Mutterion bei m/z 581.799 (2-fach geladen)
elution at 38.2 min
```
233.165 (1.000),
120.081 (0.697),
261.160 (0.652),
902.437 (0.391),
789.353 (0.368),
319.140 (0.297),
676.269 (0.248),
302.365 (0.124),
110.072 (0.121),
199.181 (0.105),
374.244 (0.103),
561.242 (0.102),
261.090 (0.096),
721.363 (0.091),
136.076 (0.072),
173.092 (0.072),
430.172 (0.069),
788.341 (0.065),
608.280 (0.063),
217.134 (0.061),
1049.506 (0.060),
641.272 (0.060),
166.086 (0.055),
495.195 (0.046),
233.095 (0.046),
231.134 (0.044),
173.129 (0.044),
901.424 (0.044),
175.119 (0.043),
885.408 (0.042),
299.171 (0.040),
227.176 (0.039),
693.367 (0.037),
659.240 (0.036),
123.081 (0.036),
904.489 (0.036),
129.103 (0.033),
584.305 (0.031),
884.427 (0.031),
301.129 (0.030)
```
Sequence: LFLLDNQHY
Confidence: 0.99
Formula: C55H79N13O15 | Calculated mass: 1161.5819 Da | Backbone bonds with an ion: 6 of 8 | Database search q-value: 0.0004 | Measured neutral mass: 1161.583 Da
Peaks accounted for: immonium H at 110.072, immonium F at 120.081, immonium Y at 136.076, int. LL-28 at 199.181, int. LL at 227.176, a2 at 233.165, b2 at 261.160, y2-18 at 301.129, y2 at 319.140, b3 at 374.244, y3-17 at 430.172, int. DNQH at 495.195, y4 at 561.242, y5-17 at 659.240, y5 at 676.269, y6 at 789.353, y7-18 at 884.427, y7-17 at 885.408, y7 at 902.437, y8 at 1049.506

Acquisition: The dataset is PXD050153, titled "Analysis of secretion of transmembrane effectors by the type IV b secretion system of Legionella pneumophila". The sample is from Legionella pneumophila. Digest: trypsin. Fragmentation by HCD; spectra measured on Q Exactive.